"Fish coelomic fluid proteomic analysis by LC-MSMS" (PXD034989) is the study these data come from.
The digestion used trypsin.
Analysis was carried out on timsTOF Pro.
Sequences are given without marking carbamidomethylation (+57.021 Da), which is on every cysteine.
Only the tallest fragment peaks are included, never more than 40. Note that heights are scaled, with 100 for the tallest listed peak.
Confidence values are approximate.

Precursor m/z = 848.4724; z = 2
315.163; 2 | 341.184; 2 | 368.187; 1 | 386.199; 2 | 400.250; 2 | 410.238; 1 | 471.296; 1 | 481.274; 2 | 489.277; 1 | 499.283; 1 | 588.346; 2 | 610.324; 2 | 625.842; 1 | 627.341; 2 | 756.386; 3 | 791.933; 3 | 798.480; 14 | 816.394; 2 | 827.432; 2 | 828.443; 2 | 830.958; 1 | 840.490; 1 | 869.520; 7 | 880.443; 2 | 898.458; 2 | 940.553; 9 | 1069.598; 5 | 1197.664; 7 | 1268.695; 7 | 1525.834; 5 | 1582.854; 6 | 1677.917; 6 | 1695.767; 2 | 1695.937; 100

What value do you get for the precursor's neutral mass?
1694.930 Da, found by subtracting 1.00728 from the m/z and multiplying the difference by 2.

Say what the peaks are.
y4: 489.277
y5 +V: 588.346
y7 +PL: 798.480
y8 +A: 869.520
y9 +A: 940.553
y10 +E: 1069.598
y11 +Q: 1197.664
y12 +A: 1268.695
y15 +SGL: 1525.834
y16 +G: 1582.854
y16++: 791.933
b4: 315.163
b6 +LA: 499.283
b7 +Q: 627.341
b8 +E: 756.386
b9 +A: 827.432
b10 +A: 898.458
y12-H2O++: 625.842
b5-H2O: 410.238
b6-H2O: 481.274
b7-NH3: 610.324
b10-H2O: 880.443
parent: 1695.937

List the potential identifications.
IGSGLAQEAAPLVDKAR, probability 99%

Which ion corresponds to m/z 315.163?
That peak, m/z 315.163, is b4: the first 4 residues (IGSG), charge 1+.